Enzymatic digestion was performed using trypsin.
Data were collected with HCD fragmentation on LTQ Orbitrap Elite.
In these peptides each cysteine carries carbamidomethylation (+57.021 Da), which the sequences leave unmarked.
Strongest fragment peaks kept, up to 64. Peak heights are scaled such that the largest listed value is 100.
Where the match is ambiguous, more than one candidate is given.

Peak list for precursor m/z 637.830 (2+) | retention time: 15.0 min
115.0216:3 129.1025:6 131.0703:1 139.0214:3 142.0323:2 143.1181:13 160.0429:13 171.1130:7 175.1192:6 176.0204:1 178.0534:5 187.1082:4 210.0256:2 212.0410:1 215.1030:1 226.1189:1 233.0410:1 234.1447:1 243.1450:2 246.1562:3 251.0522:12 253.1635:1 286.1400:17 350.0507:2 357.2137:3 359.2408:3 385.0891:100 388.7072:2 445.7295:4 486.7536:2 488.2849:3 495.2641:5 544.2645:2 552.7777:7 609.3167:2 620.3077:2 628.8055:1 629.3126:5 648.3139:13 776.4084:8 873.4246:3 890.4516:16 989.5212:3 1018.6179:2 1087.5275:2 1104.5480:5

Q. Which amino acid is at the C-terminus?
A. Arginine, R.

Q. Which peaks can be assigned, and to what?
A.
* 175.1192 = y1
* 246.1562 = y2
* 359.2408 = y3
* 488.2849 = y4
* 648.3139 = y5
* 776.4084 = y6
* 388.7072 = y6^2
* 890.4516 = y7
* 445.7295 = y7^2
* 989.5212 = y8
* 495.2641 = y8^2
* 1104.5480 = y9
* 552.7777 = y9^2
* 609.3167 = y10^2
* 171.1130 = b2
* 286.1400 = b3
* 873.4246 = y7-NH3
* 486.7536 = y8-NH3^2
* 1087.5275 = y9-NH3
* 544.2645 = y9-NH3^2
* 143.1181 = a2
* 629.3126 = precursor-NH3^2
* 187.1082 = internal DV-CO
* 215.1030 = internal DV
* 243.1450 = internal NK

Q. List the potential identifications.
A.
  GLDVNKCEIAR | 99%

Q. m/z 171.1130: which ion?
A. That's b2 at m/z 171.1130, in other words the first 2 residues (GL), charge 1+.

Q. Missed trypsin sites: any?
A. The number of missed sites is 1: after K6.